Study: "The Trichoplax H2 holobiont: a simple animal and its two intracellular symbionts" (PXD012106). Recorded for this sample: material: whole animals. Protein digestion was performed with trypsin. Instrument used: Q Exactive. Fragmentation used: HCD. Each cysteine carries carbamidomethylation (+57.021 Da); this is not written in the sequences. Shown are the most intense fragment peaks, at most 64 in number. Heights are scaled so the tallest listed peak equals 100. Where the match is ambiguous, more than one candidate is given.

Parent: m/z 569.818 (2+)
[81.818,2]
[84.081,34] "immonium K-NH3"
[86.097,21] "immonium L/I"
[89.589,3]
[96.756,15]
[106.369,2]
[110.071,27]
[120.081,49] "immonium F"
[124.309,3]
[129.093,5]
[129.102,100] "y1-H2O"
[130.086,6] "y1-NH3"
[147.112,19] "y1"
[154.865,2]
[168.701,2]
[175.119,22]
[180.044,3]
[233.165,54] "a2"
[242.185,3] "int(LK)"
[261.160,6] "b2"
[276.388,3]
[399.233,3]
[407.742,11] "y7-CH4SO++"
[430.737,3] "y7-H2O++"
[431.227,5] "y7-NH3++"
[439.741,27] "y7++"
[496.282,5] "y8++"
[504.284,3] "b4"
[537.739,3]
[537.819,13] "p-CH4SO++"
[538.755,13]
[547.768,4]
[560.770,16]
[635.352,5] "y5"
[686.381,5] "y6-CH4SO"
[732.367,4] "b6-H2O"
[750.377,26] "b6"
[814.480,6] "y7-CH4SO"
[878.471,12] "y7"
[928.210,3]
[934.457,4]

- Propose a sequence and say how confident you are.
  1. FLKDVM[+15.9949]NKK | near certain

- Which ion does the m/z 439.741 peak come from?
  The peak at m/z 439.741 is y7++: the last 7 residues (KDVMNKK), charge 2+.

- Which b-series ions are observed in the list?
  b2, b4 and b6.

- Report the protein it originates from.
  Large ribosomal subunit protein uL22 (TRIADDRAFT_37007, B3RI23, Trichoplax adhaerens), residues 47 to 55.